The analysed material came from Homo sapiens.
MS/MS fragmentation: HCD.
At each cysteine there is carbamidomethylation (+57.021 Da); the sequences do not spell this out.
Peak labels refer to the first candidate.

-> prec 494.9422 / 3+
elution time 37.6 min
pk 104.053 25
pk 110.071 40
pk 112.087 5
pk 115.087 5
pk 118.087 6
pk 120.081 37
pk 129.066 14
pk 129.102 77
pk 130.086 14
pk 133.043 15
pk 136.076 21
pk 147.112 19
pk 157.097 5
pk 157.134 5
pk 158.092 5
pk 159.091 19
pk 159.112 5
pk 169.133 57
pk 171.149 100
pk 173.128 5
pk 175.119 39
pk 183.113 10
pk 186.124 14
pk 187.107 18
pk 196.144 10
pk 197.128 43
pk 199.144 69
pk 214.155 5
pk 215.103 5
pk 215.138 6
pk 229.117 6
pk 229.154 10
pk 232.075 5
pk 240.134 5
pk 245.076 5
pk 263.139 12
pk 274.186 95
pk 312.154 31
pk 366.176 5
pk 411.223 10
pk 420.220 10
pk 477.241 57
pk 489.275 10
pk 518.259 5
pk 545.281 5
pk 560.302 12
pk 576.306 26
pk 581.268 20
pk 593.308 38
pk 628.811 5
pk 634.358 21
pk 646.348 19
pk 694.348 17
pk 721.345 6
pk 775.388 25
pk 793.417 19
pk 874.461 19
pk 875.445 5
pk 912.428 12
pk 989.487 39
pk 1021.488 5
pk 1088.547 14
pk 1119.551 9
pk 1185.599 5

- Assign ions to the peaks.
  y1 175.119, y2 274.186, y4 518.259, y5 646.348, y6 775.388, y7 874.461, y8 989.487, y9 1088.547, y10 1185.599, y10++ 593.308, b2 199.144, y1-NH3 158.092, a2 171.149, internal PVD 312.154, internal VPVD 411.223, Imm-R-NH3 112.087

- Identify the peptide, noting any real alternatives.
  VVVPVDVEKEDVR (0.99)